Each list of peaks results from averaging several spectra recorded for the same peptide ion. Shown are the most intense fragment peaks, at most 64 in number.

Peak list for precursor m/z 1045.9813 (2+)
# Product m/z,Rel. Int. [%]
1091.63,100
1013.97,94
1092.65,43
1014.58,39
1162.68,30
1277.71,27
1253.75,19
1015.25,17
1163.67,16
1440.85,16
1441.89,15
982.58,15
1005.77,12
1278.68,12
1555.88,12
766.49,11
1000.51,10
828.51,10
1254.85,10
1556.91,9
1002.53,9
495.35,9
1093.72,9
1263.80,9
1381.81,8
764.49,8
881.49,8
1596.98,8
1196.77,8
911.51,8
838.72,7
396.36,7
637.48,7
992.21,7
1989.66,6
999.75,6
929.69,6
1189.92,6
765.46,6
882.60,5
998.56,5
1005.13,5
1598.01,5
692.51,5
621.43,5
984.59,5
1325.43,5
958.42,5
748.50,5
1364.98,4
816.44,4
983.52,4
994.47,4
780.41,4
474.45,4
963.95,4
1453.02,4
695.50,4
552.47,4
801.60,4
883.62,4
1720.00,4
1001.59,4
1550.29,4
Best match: IATSYDYDAPLDEYGLER (0.99)
Mods: none | Matched intensity: 47% | Bonds covered: 10 of 17 | Organism: Arabidopsis thaliana
Peak identities: y4 at 474.45, y5 +Y at 637.48, y6 +E at 766.49, y7 +D at 881.49, y8 +L at 994.47, y9 +P at 1091.63, y10 +A at 1162.68, y11 +D at 1277.71, y12 +Y at 1440.85, y13 +D at 1555.88, b9 at 1000.51, y6-H2O at 748.50, b8-H2O at 911.51, b9-H2O at 982.58, y7 iso1 at 882.60, b9 iso1 at 1001.59, y9 iso1 at 1092.65, y10 iso1 at 1163.67, y11 iso1 at 1278.68, y12 iso1 at 1441.89, y13 iso1 at 1556.91

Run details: The sample was obtained from Arabidopsis thaliana. Fragmentation = CID. Expect fragment mass errors of up to 0.5 m/z.